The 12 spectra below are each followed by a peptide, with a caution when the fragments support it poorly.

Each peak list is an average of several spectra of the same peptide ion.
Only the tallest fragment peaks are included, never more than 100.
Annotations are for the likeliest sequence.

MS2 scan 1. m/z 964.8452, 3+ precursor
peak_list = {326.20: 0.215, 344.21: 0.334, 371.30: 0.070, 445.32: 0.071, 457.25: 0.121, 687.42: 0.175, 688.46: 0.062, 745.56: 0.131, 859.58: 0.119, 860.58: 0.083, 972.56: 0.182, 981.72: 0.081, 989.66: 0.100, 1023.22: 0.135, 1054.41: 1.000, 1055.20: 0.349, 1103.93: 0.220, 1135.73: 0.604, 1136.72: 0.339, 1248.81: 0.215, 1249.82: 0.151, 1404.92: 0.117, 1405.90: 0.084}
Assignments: 326.20: b3-H2O, 344.21: b3, 371.30: y3-H2O, 457.25: b4-H2O, 687.42: b6, 688.46: b6 iso1, 745.56: y7, 981.72: y9, 1054.41: y21^2, 1103.93: y22^2, 1135.73: y11, 1136.72: y11 iso1, 1248.81: y12, 1249.82: y12 iso1, 1404.92: y14, 1405.90: y14 iso1
Ranked matches:
1) EVDMVIVPATTGQM(+15.99)GVLPGHVATIAELK (90%)

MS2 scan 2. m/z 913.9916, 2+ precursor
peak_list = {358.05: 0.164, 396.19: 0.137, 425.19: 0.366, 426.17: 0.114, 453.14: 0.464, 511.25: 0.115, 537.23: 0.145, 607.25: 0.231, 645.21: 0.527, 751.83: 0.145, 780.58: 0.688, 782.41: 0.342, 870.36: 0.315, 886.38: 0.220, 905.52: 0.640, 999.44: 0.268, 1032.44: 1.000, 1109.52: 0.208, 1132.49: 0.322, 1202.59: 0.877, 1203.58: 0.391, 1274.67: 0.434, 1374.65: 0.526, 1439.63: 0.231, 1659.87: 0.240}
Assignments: 425.19: a6, 453.14: b6, 537.23: b7-NH3, 607.25: b8-H2O, 645.21: y6, 751.83: y15^2, 780.58: y16^2, 782.41: y7, 1032.44: y9, 1202.59: y11, 1203.58: y11 iso1, 1374.65: y13, 1439.63: b16
Ranked matches:
1) APVGGATAAVYSHAADLKK (90%)

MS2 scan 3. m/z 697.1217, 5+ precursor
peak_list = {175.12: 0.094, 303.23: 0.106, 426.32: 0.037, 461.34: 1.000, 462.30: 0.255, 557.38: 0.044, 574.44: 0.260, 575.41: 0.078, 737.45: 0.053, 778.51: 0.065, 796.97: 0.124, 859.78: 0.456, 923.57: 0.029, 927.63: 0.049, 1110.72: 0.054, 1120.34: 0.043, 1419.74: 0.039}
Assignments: 175.12: y1, 303.23: y3, 461.34: y5, 462.30: y5 iso1, 557.38: y6-NH3, 574.44: y6, 575.41: y6 iso1, 778.51: y8, 927.63: y27^3, 1120.34: y21^2
Ranked matches:
1) ANPATC(+57.02)SAEQGGVVGHDGKPHC(+57.02)QVDMGFLGTAGR (60%)

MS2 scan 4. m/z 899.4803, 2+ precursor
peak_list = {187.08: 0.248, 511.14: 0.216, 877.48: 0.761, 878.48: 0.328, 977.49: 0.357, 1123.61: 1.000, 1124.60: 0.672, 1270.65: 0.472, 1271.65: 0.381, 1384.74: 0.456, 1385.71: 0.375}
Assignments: 187.08: b2, 511.14: b5-NH3, 877.48: y7, 878.48: y7 iso1, 1123.61: y9, 1124.60: y9 iso1, 1270.65: y10, 1271.65: y10 iso1, 1384.74: y11, 1385.71: y11 iso1
Ranked matches:
1) EGVQNFFVTFIEVLR (90%)

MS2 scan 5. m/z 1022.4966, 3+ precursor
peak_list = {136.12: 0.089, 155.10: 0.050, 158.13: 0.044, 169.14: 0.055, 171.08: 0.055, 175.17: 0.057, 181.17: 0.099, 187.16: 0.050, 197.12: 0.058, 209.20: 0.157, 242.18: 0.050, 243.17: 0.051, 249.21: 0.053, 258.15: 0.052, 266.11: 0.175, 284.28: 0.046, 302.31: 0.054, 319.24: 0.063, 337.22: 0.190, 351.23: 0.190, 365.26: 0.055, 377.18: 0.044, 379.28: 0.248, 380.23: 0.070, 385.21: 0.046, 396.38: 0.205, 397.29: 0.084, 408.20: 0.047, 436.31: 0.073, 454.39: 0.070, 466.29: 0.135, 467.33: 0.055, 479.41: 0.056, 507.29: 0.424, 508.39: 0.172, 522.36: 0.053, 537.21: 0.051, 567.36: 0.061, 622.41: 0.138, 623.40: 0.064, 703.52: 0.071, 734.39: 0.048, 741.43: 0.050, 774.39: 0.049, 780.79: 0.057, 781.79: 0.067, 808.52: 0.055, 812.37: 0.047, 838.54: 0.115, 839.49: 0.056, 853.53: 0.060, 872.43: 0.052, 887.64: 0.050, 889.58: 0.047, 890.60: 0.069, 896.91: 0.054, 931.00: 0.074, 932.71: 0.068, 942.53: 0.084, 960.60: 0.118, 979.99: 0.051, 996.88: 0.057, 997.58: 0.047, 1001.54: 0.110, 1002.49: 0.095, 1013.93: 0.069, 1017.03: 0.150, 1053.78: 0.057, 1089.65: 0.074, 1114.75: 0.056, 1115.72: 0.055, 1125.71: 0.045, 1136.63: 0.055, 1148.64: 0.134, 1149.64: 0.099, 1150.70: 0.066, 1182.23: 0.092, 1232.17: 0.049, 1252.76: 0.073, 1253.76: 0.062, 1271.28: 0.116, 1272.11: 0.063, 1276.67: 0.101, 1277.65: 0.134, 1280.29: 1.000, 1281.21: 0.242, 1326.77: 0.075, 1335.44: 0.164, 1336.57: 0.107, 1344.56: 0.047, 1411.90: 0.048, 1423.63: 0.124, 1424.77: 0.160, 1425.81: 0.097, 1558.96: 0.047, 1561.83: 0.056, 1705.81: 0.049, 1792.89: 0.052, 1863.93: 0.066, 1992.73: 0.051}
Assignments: 136.12: imm Y, 158.13: y1-NH3, 171.08: b2, 175.17: y1, 181.17: b4-H2O^2, 242.18: b3, 302.31: y3-NH3, 319.24: y3, 351.23: a4, 379.28: b4, 380.23: b4 iso1, 466.29: y4, 467.33: y4 iso1, 507.29: b5, 508.39: b5 iso1, 622.41: y6, 623.40: y6 iso1, 703.52: b7, 734.39: y7-NH3, 838.54: y8, 839.49: y8 iso1, 853.53: y15^2, 889.58: b9, 942.53: y26^3 or b10-H2O, 960.60: b10, 1001.54: y9, 1053.78: y19^2, 1114.75: b21^2, 1148.64: y10, 1149.64: y10 iso1, 1182.23: y22^2, 1271.28: y24-H2O^2, 1277.65: y11, 1280.29: y24^2, 1335.44: y25-H2O^2, 1424.77: y12, 1425.81: y12 iso1, 1561.83: y13, 1705.81: y15, 1792.89: y16, 1863.93: y17
Ranked matches:
1) AVAHQPVSVAIEASGSHFQ(+0.98)FYSEGVFSGR (99%)

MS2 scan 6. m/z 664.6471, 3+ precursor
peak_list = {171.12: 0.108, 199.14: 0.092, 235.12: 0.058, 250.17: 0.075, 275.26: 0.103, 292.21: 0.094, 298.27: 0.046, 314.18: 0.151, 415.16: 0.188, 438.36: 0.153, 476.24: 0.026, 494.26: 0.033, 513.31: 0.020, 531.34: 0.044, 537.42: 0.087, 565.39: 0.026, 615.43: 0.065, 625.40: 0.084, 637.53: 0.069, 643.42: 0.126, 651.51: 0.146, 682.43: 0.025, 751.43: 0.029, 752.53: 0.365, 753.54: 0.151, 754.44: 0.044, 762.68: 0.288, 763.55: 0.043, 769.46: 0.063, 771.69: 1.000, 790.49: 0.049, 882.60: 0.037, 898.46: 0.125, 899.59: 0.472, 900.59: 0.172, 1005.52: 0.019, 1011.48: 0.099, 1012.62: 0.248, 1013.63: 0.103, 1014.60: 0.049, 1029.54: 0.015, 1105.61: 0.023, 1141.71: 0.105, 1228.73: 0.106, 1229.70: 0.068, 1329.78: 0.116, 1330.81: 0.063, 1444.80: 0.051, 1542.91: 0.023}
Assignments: 199.14: b2-H2O, 275.26: y2, 438.36: y3, 537.42: y4, 651.51: y5, 752.53: y6, 753.54: y6 iso1, 762.68: y13-H2O^2, 771.69: y13^2, 882.60: y7-NH3, 899.59: y7, 900.59: y7 iso1, 1012.62: y8, 1013.63: y8 iso1, 1141.71: y9, 1228.73: y10, 1229.70: y10 iso1, 1329.78: y11, 1330.81: y11 iso1, 1444.80: y12
Ranked matches:
1) ESSM(+15.99)PDTSELFTNVYKK (99%)

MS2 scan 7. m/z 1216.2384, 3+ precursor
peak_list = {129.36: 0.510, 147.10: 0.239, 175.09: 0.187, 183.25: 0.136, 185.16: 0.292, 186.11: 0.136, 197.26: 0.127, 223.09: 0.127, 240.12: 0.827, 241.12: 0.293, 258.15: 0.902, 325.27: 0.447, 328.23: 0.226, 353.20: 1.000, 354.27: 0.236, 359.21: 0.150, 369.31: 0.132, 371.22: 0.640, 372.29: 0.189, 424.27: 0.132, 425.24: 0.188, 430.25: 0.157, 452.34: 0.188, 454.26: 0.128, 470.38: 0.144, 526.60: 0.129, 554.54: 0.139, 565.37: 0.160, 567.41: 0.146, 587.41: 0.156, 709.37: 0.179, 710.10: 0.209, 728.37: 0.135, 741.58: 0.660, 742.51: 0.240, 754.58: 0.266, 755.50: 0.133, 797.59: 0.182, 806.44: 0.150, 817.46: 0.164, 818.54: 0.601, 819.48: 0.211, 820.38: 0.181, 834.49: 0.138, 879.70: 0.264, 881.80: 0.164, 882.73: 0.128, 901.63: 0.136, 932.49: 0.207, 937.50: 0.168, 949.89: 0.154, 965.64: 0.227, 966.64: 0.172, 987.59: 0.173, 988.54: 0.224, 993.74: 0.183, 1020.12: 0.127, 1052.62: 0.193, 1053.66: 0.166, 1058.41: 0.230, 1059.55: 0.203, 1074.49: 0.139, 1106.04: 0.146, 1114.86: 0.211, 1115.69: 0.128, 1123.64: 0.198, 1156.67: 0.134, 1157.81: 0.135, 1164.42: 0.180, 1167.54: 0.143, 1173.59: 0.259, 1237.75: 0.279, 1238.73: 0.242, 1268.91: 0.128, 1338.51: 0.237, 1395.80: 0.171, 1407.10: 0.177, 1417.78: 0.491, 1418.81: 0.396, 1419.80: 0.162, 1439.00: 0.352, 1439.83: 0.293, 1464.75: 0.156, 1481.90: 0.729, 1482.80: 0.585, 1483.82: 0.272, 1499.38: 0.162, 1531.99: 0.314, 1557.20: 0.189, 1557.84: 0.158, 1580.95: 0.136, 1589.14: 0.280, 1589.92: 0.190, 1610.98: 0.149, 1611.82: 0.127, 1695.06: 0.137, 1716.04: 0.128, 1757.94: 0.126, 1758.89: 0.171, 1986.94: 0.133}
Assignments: 147.10: y1, 240.12: b2-H2O, 258.15: b2, 353.20: b3-H2O, 371.22: b3, 372.29: b3 iso1, 452.34: b4-H2O, 470.38: b4, 565.37: y5, 567.41: b5-H2O, 806.44: y14^2, 818.54: y7, 819.48: y7 iso1, 937.50: y16^2, 965.64: y8, 966.64: y8 iso1, 1052.62: y9, 1123.64: y10, 1173.59: y31^3, 1238.73: y11, 1395.80: y24^2, 1439.00: y25^2, 1482.80: y13, 1483.82: y13 iso1, 1531.99: y27^2, 1611.82: y14, 1758.89: y15, 1986.94: y17
Ranked matches:
1) EQLVDGQSNSNFVLELDFEPFN(+0.98)ASFPRPSM(+15.99)SK (98%)

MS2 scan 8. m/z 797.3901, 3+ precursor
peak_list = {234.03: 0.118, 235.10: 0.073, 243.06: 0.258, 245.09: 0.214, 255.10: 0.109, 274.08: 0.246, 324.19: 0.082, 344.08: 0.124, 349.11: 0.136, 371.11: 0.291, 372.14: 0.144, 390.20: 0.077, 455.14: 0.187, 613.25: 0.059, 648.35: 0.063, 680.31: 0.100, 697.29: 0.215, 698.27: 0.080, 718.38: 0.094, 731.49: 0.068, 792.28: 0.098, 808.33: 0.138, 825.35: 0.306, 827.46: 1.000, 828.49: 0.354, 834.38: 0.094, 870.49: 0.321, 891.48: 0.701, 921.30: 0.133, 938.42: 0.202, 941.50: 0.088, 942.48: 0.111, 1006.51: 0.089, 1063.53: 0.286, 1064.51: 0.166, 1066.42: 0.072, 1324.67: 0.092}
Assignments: 324.19: y5^2, 349.11: b6^2, 455.14: b4, 680.31: b6-NH3, 697.29: b6, 698.27: b6 iso1, 808.33: b7-NH3, 825.35: b7, 891.48: y7, 921.30: b8-NH3, 938.42: b8, 1006.51: y8, 1063.53: y9, 1064.51: y9 iso1, 1066.42: b9, 1324.67: y11
Ranked matches:
1) DPNQNQQIQNFGDPFLM(+15.99)VIR (90%)

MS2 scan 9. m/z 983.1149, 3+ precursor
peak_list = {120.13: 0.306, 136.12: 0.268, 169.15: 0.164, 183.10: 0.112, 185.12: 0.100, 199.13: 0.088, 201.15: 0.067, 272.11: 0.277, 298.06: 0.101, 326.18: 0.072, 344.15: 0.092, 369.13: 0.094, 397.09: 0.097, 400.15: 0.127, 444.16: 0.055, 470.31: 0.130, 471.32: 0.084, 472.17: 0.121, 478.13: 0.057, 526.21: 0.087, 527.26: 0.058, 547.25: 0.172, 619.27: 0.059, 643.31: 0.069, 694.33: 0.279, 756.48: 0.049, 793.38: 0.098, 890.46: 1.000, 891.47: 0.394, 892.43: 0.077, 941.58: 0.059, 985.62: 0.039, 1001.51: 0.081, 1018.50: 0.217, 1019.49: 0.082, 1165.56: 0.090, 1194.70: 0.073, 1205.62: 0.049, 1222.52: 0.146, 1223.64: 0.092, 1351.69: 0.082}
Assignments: 120.13: imm F, 183.10: b2-H2O, 201.15: b2, 272.11: y2, 298.06: b3-H2O, 397.09: b4-H2O, 400.15: y3, 526.21: b5-H2O, 547.25: y4, 619.27: b12^2, 694.33: y5, 793.38: y6, 890.46: y7, 891.47: y7 iso1, 1001.51: y8-NH3, 1018.50: y8, 1019.49: y8 iso1, 1165.56: y9, 1205.62: y10-NH3, 1222.52: y10, 1223.64: y10 iso1, 1351.69: y11
Ranked matches:
1) EADVESSSATLM(+15.99)ETEEGFQPVFFQPR (90%)

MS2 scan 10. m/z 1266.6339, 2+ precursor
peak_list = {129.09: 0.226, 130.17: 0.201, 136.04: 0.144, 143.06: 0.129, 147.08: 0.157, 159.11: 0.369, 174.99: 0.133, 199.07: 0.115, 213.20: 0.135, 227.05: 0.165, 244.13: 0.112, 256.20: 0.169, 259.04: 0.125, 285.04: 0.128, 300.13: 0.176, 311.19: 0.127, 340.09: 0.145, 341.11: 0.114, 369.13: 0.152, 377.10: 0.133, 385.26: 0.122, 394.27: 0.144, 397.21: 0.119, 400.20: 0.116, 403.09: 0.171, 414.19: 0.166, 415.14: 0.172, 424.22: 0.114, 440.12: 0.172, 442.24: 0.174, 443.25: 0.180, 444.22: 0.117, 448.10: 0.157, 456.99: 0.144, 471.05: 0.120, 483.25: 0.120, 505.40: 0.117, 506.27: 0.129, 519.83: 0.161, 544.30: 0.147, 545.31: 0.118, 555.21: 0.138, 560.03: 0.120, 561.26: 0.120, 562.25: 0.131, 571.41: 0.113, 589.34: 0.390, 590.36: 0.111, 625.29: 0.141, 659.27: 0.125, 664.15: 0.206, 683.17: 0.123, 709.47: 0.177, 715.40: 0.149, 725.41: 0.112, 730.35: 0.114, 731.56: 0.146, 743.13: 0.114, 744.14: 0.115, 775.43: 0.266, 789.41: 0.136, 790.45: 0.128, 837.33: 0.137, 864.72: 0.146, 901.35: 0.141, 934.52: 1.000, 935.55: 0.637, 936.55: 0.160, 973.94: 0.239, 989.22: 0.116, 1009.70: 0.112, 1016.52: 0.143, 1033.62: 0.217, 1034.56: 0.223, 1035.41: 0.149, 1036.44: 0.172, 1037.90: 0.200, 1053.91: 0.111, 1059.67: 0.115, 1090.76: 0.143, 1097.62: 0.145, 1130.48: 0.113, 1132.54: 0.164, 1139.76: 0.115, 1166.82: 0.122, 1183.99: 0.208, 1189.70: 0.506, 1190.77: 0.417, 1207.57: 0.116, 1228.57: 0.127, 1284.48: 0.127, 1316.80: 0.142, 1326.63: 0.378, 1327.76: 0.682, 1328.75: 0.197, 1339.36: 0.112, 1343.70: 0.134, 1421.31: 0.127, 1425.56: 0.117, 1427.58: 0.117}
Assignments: 143.06: b2, 159.11: imm W, 256.20: b3, 377.10: y3, 414.19: a4, 424.22: b4-H2O, 442.24: b4, 505.40: y5, 561.26: a5, 571.41: b5-H2O, 589.34: b5, 590.36: b5 iso1, 709.47: y7, 775.43: b6, 837.33: y8, 934.52: y9, 935.55: y9 iso1, 1016.52: y10-NH3, 1033.62: y10, 1132.54: y11, 1189.70: y12, 1190.77: y12 iso1, 1326.63: y13, 1343.70: b11
Ranked matches:
1) AALWFWMNSVHGVVPQGFGATTR (98%)

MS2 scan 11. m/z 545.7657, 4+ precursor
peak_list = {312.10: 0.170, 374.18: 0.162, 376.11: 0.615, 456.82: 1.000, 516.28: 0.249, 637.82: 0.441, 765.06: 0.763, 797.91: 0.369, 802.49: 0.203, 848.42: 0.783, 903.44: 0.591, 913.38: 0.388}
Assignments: 376.11: b3, 456.82: y8^2, 516.28: y9-H2O^2, 637.82: y11^2, 903.44: y16^2
Ranked matches:
1) DLM(+15.99)IVNM(+15.99)GPQHPSM(+15.99)HGVLR (60%)

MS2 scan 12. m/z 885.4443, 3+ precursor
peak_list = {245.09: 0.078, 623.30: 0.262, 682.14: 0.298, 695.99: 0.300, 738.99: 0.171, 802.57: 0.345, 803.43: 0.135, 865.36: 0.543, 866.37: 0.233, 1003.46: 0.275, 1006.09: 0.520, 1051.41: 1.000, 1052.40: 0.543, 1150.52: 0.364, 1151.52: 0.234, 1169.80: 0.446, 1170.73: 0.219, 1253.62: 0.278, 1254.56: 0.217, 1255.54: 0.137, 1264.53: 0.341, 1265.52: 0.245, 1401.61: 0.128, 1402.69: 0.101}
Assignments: 623.30: y5, 695.99: b12^2, 802.57: b14^2, 865.36: y7, 866.37: y7 iso1, 1006.09: y16^2, 1051.41: y8, 1052.40: y8 iso1, 1150.52: y9, 1151.52: y9 iso1, 1253.62: b11, 1254.56: b11 iso1, 1264.53: y10, 1265.52: y10 iso1, 1401.61: y11, 1402.69: y11 iso1
Ranked matches:
1) AAFQLLHMVLEHNVWLEDAFDR (90%)

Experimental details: The sample comes from Zea mays. MS/MS fragmentation: HCD. MS2 resolution: low (0.5 m/z tolerance).